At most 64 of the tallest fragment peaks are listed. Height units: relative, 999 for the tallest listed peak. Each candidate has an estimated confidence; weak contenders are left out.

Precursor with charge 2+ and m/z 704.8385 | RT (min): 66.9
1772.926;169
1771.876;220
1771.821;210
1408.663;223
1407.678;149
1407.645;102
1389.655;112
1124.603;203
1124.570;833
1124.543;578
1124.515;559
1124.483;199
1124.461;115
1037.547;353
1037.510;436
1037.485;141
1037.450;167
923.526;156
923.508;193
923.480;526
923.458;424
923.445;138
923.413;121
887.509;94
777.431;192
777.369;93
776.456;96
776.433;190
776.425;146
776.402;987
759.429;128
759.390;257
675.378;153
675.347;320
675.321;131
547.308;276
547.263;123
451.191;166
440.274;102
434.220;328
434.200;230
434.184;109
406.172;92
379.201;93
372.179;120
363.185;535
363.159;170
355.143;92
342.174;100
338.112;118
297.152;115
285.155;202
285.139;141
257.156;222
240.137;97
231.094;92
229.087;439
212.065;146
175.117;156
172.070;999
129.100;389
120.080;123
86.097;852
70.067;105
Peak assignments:
172.07 → b2
776.40 → y7
86.10 → imm(L/I)
1124.54 → y10
363.19 → y3
923.48 → y8
1037.51 → y9
434.22 → y4
675.35 → y6
547.31 → y5
759.39 → y7-NH3
257.16 → a3
285.16 → b3
363.16 → int. NFT
175.12 → y1
120.08 → imm(F)
372.18 → b4
Call: GNISNFTQLAGMR (prob. 0.99)
Mods: none; Chemical formula: C59H97N19O19S; Cleavages seen: 10 of 12; Measured neutral mass: 1407.662 Da

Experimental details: Sample details: organism: Lactobacillus reuteri; strain: ATCC 23272; material: cell pellet; time: 60 h growth; medium: MRS broth, anaerobic. Digestion enzyme: trypsin. Instrument = TripleTOF 5600.